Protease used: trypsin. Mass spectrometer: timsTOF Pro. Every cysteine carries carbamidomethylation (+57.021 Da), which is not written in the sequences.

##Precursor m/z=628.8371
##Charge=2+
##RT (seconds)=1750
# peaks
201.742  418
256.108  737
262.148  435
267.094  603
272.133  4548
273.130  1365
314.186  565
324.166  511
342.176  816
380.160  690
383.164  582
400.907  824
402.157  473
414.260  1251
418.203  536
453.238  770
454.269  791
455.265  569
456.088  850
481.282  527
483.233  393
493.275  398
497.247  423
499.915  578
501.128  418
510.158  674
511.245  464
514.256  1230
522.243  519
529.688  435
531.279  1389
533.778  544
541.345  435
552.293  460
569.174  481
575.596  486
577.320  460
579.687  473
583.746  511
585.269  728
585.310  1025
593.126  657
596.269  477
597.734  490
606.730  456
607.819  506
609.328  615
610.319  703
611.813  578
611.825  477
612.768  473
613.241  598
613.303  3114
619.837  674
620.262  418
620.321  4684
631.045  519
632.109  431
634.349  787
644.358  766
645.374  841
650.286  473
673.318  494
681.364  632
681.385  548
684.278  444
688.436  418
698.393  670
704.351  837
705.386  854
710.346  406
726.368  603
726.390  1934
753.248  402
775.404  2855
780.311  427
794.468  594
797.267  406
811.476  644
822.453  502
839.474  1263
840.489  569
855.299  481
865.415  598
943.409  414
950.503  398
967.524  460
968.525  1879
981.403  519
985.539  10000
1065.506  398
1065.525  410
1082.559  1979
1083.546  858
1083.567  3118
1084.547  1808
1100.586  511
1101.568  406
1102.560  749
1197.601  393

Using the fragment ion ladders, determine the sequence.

The precursor has m/z 628.8371 and charge 2+, which gives a neutral mass of 1255.660 Da.

y fragments, read from the C-terminus, starting with one water and one proton (19.018):
y ion 418.203: +399.185 = a gap, left open
y ion 531.279: +113.076 = L/I
y ion 644.358: +113.079 = L/I
y ion 775.404: +131.046 = M
y ion 985.539: +210.135 = a gap (could be L/I + P, in either order)
Spacing between the final y ion and MH+: 271.13 = a gap (could be D + R, in either order)

With a proton (1.007) as the starting point, the b ladder from the N-terminus reads:
b2 272.133: +271.126 = a gap (could be D + R, in either order)
b ion 613.303: +341.170 = a gap, left open
b ion 726.390: +113.087 = L/I
b ion 839.474: +113.084 = L/I
b ion 967.524: +128.050 = Q
b ion 1082.559: +115.035 = D
From the final b ion to the full peptide (MH+, water subtracted): 156.10 = R

Together the steps give {271.126}{210.135}MLLQDR, with each open stretch written as its mass. L = Leu or Ile.

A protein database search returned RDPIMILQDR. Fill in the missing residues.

271.126: RD, 271.128 by calculation
210.135: PI, 210.137 by calculation
Peptide mass: 1255.671 Da (calculated).

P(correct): 99%
Fragment annotation:
| m/z | ion |
|---|---|
| 272.133 | b(2) |
| 418.203 | y(3) |
| 455.265 | PIMI internal |
| 493.275 | y(8)^2 |
| 514.256 | y(4)-NH3 |
| 531.279 | y(4) |
| 585.310 | a(5) |
| 613.303 | b(5) |
| 619.837 | precursor-H2O^2 |
| 620.321 | precursor-NH3^2 |
| 644.358 | y(5) |
| 698.393 | a(6) |
| 726.390 | b(6) |
| 775.404 | y(6) |
| 811.476 | a(7) |
| 822.453 | b(7)-NH3 |
| 839.474 | b(7) |
| 950.503 | b(8)-NH3 |
| 967.524 | b(8) |
| 968.525 | y(8)-NH3 |
| 985.539 | y(8) |
| 1065.525 | b(9)-NH3 |
| 1082.559 | b(9) |
| 1083.546 | y(9)-NH3 |